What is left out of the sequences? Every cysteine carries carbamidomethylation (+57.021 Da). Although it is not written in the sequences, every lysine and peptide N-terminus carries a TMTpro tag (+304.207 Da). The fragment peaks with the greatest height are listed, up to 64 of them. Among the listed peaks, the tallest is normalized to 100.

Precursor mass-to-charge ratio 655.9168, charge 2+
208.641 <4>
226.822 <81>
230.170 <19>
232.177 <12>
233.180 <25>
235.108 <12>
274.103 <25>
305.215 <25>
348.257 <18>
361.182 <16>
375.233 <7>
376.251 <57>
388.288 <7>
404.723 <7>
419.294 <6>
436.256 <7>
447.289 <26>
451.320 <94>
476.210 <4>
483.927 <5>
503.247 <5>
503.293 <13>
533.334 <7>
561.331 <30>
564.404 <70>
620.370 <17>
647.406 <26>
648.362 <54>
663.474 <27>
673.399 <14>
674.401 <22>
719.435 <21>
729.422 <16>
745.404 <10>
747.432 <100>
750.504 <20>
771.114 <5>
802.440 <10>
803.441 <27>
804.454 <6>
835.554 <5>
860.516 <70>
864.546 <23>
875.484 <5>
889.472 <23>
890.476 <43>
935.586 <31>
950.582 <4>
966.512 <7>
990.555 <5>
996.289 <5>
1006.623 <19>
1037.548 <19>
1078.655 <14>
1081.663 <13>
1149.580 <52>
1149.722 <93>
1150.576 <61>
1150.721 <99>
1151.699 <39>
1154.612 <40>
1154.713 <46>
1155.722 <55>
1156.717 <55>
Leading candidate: AANSVIK
Probability correct: 0.99
Other possibilities: none
Modified residues: only the fixed ones; Molecular formula: C46[13C]14H105N11[15N]4O16; Bond coverage: 6 of 6; Measured neutral mass: 1309.819 Da; Stretches of unproven order: none
Matched peaks:
mz,ion
451.320,y1+
564.404,y2+
663.474,y3+
750.504,y4+
864.546,y5+
935.586,y6+
376.251,b1+
447.289,b2+
561.331,b3+
648.362,b4+
747.432,b5+
860.516,b6+
729.422,b5-H2O+
348.257,a1+
419.294,a2+
533.334,a3+
620.370,a4+
719.435,a5+
647.406,p-NH3++
305.215,tag ion

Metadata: Sample source (organism): Bdellovibrio bacteriovorus HD100. Cell pellets boiled in SDS/DTT, SP3 cleanup, trypsin digestion, TMTpro 18-plex labelling with pooled reference, high-pH reversed-phase prefractionation into 9 pools, nano-LC C18 DDA on Orbitrap with HCD. Sample details: strain: HD100 and K-12 MG1655; material: cell pellet; genotype: wild type; medium: Ca/HEPES buffer. The proteins were cleaved with trypsin. Spectrometer: Orbitrap Fusion Lumos.